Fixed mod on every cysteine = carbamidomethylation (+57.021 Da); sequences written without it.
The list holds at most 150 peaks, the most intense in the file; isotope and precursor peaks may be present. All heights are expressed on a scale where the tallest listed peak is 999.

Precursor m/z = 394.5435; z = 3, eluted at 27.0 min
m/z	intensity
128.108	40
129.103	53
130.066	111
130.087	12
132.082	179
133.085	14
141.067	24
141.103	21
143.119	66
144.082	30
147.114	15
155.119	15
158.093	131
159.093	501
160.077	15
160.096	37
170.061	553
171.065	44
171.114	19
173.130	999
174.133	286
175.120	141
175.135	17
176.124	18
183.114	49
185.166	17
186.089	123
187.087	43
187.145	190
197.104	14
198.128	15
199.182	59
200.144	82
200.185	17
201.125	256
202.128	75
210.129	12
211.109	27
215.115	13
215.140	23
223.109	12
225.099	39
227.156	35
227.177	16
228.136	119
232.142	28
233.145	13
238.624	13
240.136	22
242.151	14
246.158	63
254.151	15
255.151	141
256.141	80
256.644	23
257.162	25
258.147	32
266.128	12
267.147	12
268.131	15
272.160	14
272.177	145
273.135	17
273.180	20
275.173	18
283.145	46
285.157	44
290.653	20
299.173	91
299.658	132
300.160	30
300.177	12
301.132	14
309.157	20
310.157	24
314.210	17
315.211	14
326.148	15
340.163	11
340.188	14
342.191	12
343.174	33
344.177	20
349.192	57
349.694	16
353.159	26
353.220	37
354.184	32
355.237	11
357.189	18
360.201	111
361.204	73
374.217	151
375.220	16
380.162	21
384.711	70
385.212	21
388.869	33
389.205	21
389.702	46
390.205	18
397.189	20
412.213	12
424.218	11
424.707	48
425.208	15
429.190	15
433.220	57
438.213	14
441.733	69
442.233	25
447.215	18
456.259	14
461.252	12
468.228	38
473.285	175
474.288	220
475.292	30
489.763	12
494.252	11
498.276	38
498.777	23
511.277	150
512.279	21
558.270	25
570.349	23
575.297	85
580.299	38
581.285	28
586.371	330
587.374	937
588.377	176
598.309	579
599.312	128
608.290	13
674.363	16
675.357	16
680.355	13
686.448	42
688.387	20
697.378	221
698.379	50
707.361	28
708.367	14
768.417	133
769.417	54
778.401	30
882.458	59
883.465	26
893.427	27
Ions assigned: y1 +R 175.120; y2 +A 246.158; y3 +Q 374.217; y4 +H 511.277; y4^2 256.141; y5 +S 598.309; y5^2 299.658; y6 +V 697.378; y6^2 349.192; y7 +A 768.417; y7^2 384.711; y8 +N 882.458; y8^2 441.733; y9^2 +L 498.276; y1-17 158.093; y3-17 357.189; y4-17 494.252; y5-18 580.299; y5-17 581.285; y5-18^2 290.653; y6-17 680.355; y6-18^2 340.188; y8-17^2 433.220; y9-17^2 489.763; b3-17 397.189; b4-17 468.228; a2 272.177; prec-17^3 388.869; int AVS-18 240.136; int AVS 258.147; int NAV 285.157; int LNA 299.173; int SHQ 353.159; imm(W) 159.093; imm(W) 13C 160.096; y1 13C 176.124; y4^2 13C 256.644; a2 13C 273.180; y5^2 13C 300.160; int LNA 13C 300.177; y6^2 13C 349.694; y3 13C 375.220; y7^2 13C 385.212; prec-17^3 13C 389.205; y8^2 13C 442.233; y9^2 13C 498.777; y4 13C 512.279; y5 13C 599.312; y6 13C 698.379; y7 13C 769.417; y8 13C 883.465
Peptide candidates: {"WLNAVSHQAR": 0.99}
PTMs: none | Formula: C52H80N18O14 | Error: -1.2 ppm | Intensity explained: 35% | Bond coverage: 9 of 9 | Protein: Nuclear pore complex protein (LOC113505821, A0A7E5WVA0) | Protein positions: 710-719 | Residues the ladder does not order: none

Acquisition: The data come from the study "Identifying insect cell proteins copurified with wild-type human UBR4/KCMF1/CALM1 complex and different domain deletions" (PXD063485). Organism of origin: Trichoplusia ni. Recorded for this sample: strain: High Five cells; material: purified recombinant human UBR4/KCMF1/CALM1 complex with copurified insect proteins; extract: HisTrap affinity and size-exclusion purification. Protein cleavage by trypsin. Instrument: Orbitrap Exploris 480, HCD.